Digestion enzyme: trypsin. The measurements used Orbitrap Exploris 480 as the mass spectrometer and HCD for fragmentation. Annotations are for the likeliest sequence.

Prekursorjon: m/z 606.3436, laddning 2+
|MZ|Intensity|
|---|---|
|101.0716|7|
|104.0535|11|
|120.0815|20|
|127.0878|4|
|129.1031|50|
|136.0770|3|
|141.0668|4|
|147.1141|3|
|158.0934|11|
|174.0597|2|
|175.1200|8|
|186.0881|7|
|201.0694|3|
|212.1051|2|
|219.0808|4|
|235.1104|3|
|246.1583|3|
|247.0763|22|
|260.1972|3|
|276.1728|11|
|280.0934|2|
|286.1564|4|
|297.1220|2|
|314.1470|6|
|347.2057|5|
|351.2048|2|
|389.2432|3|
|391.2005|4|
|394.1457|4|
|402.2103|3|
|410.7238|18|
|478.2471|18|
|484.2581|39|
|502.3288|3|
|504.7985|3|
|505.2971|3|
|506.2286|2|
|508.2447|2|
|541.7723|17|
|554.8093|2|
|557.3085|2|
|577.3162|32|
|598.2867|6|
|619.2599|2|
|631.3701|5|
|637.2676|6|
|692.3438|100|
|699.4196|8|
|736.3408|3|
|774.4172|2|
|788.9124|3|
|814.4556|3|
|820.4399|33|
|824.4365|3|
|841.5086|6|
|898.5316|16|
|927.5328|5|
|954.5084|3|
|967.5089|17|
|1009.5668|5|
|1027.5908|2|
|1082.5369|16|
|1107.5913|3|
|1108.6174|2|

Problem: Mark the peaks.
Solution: imm. Q (101.0716), y(1)-H2O (129.1031), y(1) (147.1141), a(2) (158.0934), b(2) (186.0881), y(2) (260.1972), a(3) (286.1564), b(3)-NH3 (297.1220), b(3) (314.1470), y(3) (389.2432), y(4) (502.3288), y(9)-H2O 2+ (504.7985), y(9)-H2O 2+ 13C (505.2971), y(5) (631.3701), b(7)-H2O (692.3438), y(7) (841.5086), y(8) (898.5316), y(9)-NH3 (1009.5668)

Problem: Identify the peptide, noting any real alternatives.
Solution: NAQGPIEIELK, 0.90
Looks chimeric with: MDFKDVMTAR, 2+, precursor 607.29. Ions: y(1) (175.1200), y(2) (246.1583), b(2) (247.0763), y(3) (347.2057), b(3) (394.1457), y(4) (478.2471), y(5) (577.3162), b(5) (637.2676), b(6) (736.3408), y(7) (820.4399), y(8) (967.5089), y(9) (1082.5369)